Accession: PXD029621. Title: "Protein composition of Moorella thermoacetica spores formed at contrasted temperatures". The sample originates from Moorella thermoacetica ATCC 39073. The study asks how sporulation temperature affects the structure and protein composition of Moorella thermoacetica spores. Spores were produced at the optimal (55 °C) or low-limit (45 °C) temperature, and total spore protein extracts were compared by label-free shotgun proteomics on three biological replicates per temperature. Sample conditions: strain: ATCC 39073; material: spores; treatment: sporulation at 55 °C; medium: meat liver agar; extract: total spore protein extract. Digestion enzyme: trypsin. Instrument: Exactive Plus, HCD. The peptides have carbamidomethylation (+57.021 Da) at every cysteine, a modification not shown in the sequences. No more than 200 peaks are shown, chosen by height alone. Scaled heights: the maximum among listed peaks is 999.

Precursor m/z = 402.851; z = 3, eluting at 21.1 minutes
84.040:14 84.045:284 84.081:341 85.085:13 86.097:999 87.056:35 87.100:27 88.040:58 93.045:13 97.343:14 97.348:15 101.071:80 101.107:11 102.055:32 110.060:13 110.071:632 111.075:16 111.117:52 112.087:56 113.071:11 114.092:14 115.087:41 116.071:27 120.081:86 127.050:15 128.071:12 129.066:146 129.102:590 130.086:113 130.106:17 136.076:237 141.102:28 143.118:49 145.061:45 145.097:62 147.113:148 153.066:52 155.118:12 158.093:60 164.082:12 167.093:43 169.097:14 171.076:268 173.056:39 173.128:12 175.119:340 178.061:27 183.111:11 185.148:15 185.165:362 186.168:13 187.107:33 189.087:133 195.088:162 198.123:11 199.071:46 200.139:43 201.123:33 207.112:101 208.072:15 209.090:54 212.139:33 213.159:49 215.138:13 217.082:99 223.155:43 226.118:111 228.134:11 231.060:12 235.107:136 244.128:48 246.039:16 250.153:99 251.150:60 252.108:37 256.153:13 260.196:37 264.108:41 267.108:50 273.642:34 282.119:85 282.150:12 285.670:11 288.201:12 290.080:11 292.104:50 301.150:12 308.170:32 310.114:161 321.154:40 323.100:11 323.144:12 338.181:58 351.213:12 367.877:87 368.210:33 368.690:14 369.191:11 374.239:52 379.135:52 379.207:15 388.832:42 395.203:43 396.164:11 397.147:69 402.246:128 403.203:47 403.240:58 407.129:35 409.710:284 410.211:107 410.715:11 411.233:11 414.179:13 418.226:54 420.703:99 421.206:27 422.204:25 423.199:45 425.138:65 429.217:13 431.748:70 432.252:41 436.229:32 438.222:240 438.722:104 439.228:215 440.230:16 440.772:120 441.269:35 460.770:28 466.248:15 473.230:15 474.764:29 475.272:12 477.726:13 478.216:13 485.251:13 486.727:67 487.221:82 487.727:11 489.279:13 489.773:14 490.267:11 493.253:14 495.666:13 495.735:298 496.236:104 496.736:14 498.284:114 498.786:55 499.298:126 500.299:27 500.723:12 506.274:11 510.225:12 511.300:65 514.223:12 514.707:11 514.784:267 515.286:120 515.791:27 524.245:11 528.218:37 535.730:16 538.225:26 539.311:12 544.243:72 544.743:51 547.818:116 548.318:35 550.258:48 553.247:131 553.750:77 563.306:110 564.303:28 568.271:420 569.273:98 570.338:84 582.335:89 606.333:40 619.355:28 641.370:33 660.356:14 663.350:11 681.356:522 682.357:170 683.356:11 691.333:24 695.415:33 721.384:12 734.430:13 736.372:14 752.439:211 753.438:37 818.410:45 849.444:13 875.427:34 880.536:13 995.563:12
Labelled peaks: 175.119 (y1 +R), 338.181 (y2 +Y), 568.271 (y4 +ET), 681.356 (y5 +L), 818.410 (y6 +H), 409.710 (y6^2), 875.427 (y7 +G), 438.222 (y7^2), 495.735 (y8^2 +D), 553.247 (y9^2 +D), 217.082 (b2 +TD), 158.093 (y1-17), 321.154 (y2-17), 422.204 (y3-17), 550.258 (y4-18), 663.350 (y5-18), 429.217 (y7-18^2), 486.727 (y8-18^2), 487.221 (y8-17^2), 544.243 (y9-18^2), 199.071 (b2-18), 189.087 (a2), 145.061 (DG-28 internal), 167.093 (GH-28 internal), 173.056 (DG internal), 195.088 (GH internal), 223.155 (HL-28 internal), 231.060 (DD internal), 251.150 (HL internal), 308.170 (GHL internal), 310.114 (DGH internal), 423.199 (DGHL internal), 425.138 (DDGH internal), 84.045 (E-18 immonium), 86.097 (L/I immonium), 88.040 (D immonium), 102.055 (E immonium), 110.071 (H immonium), 112.087 (R-17 immonium), 136.076 (Y immonium), 87.100 (L/I immonium iso1), 111.075 (H immonium iso1), 410.211 (y6^2 iso1), 410.715 (y6^2 iso2), 438.722 (y7^2 iso1), 487.727 (y8-17^2 iso1), 496.236 (y8^2 iso1), 496.736 (y8^2 iso2), 544.743 (y9-18^2 iso1), 553.750 (y9^2 iso1), 569.273 (y4 iso1), 682.357 (y5 iso1), 683.356 (y5 iso2)
Candidates:
  TDDGHLETYR: secure
Mods: none
Chemical formula: C50H75N15O20
Calculated mass: 1205.5313 Da
Backbone bonds with an ion: 8 of 9
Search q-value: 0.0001
Protein match: DNA-directed RNA polymerase subunit beta (rpoB, A0A1J5P594)
Position in protein: 614-623
Taxon: Neomoorella thermoacetica
Order not fixed by the main ion series: E7-T8
Likely interfering peptide: LVDKGLAHNIK (3+, m/z 403.24): 147.113 (y1), 213.159 (b2), 260.196 (y2), 374.239 (y3), 511.300 (y4), 582.335 (y5), 695.415 (y6), 752.439 (y7), 880.536 (y8), 995.563 (y9)